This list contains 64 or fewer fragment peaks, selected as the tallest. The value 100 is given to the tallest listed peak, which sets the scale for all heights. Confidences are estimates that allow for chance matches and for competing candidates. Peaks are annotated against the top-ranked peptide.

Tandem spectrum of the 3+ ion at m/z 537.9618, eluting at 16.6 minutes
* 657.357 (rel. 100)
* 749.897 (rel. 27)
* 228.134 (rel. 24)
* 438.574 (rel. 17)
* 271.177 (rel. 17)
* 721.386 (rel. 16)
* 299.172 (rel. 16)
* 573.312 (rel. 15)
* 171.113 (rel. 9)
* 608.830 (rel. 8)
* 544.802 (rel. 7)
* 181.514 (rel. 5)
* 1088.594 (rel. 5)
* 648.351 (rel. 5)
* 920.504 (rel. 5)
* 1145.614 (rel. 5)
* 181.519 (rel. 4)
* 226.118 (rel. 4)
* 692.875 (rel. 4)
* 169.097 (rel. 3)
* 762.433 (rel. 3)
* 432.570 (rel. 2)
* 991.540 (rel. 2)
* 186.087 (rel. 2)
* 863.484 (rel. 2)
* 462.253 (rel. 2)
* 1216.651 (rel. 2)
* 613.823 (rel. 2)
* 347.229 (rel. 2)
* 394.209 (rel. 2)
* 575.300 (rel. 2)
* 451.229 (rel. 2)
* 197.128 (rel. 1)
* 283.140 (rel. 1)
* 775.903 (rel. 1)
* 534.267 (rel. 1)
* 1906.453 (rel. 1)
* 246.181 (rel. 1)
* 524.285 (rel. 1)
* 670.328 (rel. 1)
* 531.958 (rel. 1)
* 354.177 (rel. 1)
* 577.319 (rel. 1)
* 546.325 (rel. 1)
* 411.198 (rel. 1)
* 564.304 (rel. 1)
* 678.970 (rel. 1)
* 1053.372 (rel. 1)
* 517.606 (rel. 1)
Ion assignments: 246.18 y2, 347.23 y3, 577.32 y5, 762.43 y7, 863.48 y8, 920.50 y9, 991.54 y10, 1088.59 y11, 544.80 y11^2, 1145.61 y12, 573.31 y12^2, 1216.65 y13, 608.83 y13^2, 657.36 y14^2, 692.88 y15^2, 462.25 y15^3, 721.39 y16^2, 749.90 y17^2, 171.11 b2, 228.13 b3, 299.17 b4, 524.29 b7, 564.30 y12-H2O^2, 648.35 y14-H2O^2, 271.18 a4, 531.96 precursor-H2O^3, 169.10 int(AP), 186.09 int(GGA), 226.12 int(GAP), 283.14 int(GGAP), 394.21 int(PAGPA), 451.23 int(PAGPAG)
Rank 1: LGGAPAGPAGTGKTETVK
How sure: confident, 99%
Could also be: n/a
Modifications: none
Formula: C69H118N20O24
Share of listed intensity explained: 86%
Backbone bonds with an ion: 14 of 17
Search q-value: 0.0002

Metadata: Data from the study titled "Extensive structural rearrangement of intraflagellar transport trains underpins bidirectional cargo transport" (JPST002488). Sample organism: Chlamydomonas reinhardtii. The study determines the structure of retrograde intraflagellar transport trains in Chlamydomonas cilia using cryo-electron tomography and in situ cross-linking mass spectrometry. Cilia from a temperature-sensitive dynein-2 mutant, shifted to the restrictive temperature to enrich retrograde trains, were cross-linked with DSSO during deciliation. Size-exclusion fractions of the digest were analysed by LC-MS in two independent preparations. Sample details: strain: CC-4422 (dhc1b-3, mt+); genotype: dhc1b-3 temperature-sensitive dynein-2 heavy chain mutant; material: cilia; treatment: 34 °C for 10 hours, in situ DSSO cross-linking; medium: Tris-acetate-phosphate (TAP); extract: DSSO cross-linked peptides, size exclusion chromatography fraction; fraction: SEC C4. Proteolysis was carried out with trypsin. Source instrument: Orbitrap Eclipse.